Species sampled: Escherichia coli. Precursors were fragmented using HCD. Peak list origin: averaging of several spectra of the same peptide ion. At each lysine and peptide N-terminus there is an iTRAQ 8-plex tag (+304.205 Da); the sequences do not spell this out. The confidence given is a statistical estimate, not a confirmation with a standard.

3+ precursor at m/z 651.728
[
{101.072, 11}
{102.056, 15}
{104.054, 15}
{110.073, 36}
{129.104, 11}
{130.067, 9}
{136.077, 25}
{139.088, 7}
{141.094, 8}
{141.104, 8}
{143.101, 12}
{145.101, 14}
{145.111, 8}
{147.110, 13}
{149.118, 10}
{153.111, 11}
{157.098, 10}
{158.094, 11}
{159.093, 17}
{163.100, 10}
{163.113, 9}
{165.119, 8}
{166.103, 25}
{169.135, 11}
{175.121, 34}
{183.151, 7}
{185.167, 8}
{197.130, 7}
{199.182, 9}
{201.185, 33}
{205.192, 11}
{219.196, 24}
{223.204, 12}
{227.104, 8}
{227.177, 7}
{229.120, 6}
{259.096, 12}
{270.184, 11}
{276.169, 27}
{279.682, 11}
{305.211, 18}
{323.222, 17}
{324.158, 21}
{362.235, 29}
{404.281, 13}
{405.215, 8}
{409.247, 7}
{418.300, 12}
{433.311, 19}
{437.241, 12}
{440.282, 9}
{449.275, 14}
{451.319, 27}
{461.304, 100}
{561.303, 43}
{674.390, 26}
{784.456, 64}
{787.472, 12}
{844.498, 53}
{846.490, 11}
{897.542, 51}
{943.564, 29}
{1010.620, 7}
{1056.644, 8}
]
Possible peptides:
- GVPPEIIVGIIGVETR (prob. 0.99)
Modifications: only the fixed ones; Molecular formula: C82[13C]7H153N22[15N]O25; Calculated mass: 1952.1613 Da; Matched intensity: 58%; Protein: Membrane-bound lytic murein transglycosylase B (mltB, P41052); Taxon: Escherichia coli; Residues whose order the peaks leave open: P3-E5, G12-V13
Ion assignments: [(175.121, "y1"), (276.169, "y2"), (405.215, "y3"), (561.303, "y5"), (674.390, "y6"), (787.472, "y7"), (844.498, "y8"), (943.564, "y9"), (1056.644, "y10"), (362.235, "b1"), (461.304, "b2"), (784.456, "b5"), (897.542, "b6"), (1010.620, "b7"), (158.094, "y1-NH3"), (433.311, "a2"), (129.104, "int VG-CO"), (157.098, "int VG"), (169.135, "int VP-CO"), (197.130, "int VP"), (199.182, "int II-CO"), (227.104, "int PE"), (227.177, "int II"), (229.120, "int VE"), (270.184, "int IVG"), (324.158, "int PPE"), (437.241, "int PPEI"), (102.056, "imm(E)"), (305.211, "cleaved tag")]